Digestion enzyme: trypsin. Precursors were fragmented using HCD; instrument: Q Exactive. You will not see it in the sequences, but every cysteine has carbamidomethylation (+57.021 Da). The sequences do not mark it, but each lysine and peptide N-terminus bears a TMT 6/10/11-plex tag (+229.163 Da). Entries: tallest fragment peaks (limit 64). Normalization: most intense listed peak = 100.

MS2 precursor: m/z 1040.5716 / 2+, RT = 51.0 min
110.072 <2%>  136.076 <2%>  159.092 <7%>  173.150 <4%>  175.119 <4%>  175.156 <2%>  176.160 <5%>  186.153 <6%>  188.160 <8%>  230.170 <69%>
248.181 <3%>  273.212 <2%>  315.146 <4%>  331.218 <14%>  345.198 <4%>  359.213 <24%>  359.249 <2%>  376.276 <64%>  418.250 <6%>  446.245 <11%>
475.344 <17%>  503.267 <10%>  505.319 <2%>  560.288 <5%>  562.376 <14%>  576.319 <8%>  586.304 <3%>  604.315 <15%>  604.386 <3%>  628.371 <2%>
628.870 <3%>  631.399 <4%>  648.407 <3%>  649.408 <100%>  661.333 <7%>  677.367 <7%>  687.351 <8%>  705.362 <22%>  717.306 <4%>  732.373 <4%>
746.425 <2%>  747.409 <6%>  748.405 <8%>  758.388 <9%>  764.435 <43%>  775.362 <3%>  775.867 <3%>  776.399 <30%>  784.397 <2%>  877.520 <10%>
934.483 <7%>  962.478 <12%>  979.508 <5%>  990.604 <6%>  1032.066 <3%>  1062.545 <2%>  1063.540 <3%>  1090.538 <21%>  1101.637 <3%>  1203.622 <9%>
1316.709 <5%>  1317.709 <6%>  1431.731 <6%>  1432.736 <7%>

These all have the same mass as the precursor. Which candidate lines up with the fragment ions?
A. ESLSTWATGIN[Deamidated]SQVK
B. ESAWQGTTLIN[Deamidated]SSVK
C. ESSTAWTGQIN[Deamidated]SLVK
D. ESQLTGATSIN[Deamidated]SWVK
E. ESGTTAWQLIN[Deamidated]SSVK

ESGTTAWQLIN[Deamidated]SSVK (E). The b and y ions that match come to 5 for A, 13 for B, 5 for C, 4 for D and 18 for E.

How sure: very high
Labelled peaks: 649.408 y4, 230.170 intact tag, 376.276 y1, 764.435 y5, 776.399 b6, 359.213 b1, 705.362 b5, 1090.538 b8, 475.344 y2, 604.315 b4, 562.376 y3, 331.218 a1, 962.478 b7, 446.245 b2, 877.520 y6, 503.267 b3, 758.388 b6-H2O, 1203.622 b9, 576.319 a4, 687.351 b5-H2O, 748.405 a6, 934.483 a7, 677.367 a5, 1432.736 b11 M+1, 159.092 imm. W, 747.409 y5-NH3, 1431.731 b11, 990.604 y7, 1317.709 b10 M+1, 418.250 a2, 1316.709 b10, 631.399 y4-H2O, 315.146 internal-WQ, 586.304 b4-H2O, 1032.066 p-NH3²⁺, 1063.540 a8 M+1, 1101.637 y8-NH3, 1062.545 a8, 746.425 y5-H2O, 359.249 y1-NH3